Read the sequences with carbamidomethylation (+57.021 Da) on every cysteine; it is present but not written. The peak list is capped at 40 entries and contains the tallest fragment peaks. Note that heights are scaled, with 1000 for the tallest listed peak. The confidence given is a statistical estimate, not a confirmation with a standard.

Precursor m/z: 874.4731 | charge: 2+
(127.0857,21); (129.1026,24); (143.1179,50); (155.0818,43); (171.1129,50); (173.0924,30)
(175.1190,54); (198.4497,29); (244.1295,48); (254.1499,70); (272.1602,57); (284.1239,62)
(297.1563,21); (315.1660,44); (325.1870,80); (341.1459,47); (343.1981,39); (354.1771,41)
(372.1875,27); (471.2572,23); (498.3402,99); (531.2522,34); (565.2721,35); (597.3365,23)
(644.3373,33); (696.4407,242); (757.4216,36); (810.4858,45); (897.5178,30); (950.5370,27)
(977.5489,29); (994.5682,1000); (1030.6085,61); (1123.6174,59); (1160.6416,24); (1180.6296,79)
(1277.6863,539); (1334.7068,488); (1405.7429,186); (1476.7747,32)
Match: AVTAAGPGEPSNPTPIIR, probability 99%
PTMs: none
Calculated mass: 1746.9264 Da
Precursor mass error: +3.0 ppm
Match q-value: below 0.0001
Precursor neutral mass: 1746.932 Da
Stretches of unproven order: A1-V2, P13-T14, P15-I17
Assigned peaks: 175.1190 [y1], 498.3402 [y4], 696.4407 [y6], 810.4858 [y7], 897.5178 [y8], 994.5682 [y9], 1123.6174 [y10], 1180.6296 [y11], 1277.6863 [y12], 1334.7068 [y13], 1405.7429 [y14], 1476.7747 [y15], 171.1129 [b2], 272.1602 [b3], 343.1981 [b4], 471.2572 [b6], 977.5489 [y9-NH3], 254.1499 [b3-H2O], 325.1870 [b4-H2O], 143.1179 [a2], 127.0857 [GP-CO internal], 155.0818 [GP internal], 173.0924 [TA internal], 244.1295 [TAA internal], 284.1239 [PGE internal], 297.1563 [AAGP internal], 341.1459 [GPGE internal]

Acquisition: The sample originates from Schistosoma mansoni. Conditions of this sample: material: esophageal fragment; time: adult, 45 days after mouse infection. Protein cleavage by trypsin.